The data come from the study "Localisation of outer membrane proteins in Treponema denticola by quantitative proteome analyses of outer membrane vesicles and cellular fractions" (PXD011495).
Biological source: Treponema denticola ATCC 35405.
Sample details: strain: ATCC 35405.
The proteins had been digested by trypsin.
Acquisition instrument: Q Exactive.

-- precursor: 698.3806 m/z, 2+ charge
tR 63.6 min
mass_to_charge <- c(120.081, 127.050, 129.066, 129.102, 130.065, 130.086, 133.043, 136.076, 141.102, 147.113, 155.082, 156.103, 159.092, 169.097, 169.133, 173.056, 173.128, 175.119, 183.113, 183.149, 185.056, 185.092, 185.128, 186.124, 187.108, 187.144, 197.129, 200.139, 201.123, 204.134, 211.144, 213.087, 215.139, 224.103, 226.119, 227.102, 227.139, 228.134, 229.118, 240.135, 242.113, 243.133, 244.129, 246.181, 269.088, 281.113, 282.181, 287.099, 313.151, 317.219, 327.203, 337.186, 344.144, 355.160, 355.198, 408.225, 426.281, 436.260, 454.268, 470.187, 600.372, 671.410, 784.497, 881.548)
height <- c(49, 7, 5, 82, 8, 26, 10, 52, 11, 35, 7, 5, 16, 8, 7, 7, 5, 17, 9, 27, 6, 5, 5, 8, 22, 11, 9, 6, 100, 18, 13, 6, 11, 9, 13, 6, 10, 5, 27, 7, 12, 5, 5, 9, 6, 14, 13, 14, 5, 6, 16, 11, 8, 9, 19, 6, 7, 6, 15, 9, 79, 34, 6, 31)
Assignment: DIDGNPIAPGSIVK
ID confidence: 0.99
Could also be: nothing close
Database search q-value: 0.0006; Protein match: Ribosomal protein uS12 methylthiotransferase RimO (rimO, Q73JG6); Position in protein: 438-451; Measured neutral mass: 1394.747 Da
Identified fragments: 129.102 = y1-H2O, 130.086 = y1-NH3, 147.113 = y1, 201.123 = a2, 224.103 = PGS-H2O internal, 226.119 = APG internal, 229.118 = b2, 242.113 = PGS internal, 246.181 = y2, 282.181 = PIA internal, 287.099 = DGN internal, 313.151 = APGS internal, 327.203 = y7-H2O++, 344.144 = b3, 355.198 = PGSI internal, 454.268 = PGSIV internal, 600.372 = y6, 671.410 = y7, 784.497 = y8, 881.548 = y9